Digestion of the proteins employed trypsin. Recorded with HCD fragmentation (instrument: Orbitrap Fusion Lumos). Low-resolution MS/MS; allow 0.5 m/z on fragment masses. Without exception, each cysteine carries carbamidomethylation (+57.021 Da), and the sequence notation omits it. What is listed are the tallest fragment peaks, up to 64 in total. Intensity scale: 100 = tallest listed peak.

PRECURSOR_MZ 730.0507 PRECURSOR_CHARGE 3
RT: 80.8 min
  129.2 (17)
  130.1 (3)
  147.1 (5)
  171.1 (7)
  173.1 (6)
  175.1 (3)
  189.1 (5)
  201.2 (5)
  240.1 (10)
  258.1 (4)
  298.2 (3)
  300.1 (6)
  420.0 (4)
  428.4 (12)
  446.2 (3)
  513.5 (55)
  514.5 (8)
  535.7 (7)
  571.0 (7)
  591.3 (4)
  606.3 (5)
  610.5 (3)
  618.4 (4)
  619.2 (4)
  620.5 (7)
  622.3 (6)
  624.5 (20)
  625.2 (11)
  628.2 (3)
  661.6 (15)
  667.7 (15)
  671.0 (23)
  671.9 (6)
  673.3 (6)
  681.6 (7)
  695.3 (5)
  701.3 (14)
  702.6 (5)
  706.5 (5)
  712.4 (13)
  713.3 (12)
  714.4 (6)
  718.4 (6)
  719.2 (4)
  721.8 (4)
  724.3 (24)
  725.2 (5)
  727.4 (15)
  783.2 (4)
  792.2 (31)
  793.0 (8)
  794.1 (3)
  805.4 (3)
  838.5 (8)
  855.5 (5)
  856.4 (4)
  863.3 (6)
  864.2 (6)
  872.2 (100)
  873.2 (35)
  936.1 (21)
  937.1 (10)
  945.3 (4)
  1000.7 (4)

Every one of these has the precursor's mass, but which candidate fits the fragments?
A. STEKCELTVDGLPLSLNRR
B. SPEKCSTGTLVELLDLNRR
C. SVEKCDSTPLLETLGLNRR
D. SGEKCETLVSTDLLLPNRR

Chosen: A (STEKCELTVDGLPLSLNRR).

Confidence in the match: 0.99
Labelled peaks: 872.2 (y15 2+), 513.5 (y9 2+), 792.2 (y14 2+), 724.3 (precursor-H2O 3+), 671.0 (y12 2+), 936.1 (y16 2+), 624.5 (y16 3+), 727.4 (y13 2+), 667.7 (b12 2+ or y17 3+), 701.3 (y18 3+), 838.5 (y7-NH3), 171.1 (b2-H2O), 620.5 (y11 2+), 571.0 (y10 2+), 300.1 (b3-H2O), 189.1 (b2), 606.3 (b5), 855.5 (y7), 1000.7 (y17 2+), 446.2 (b4), 175.1 (y1)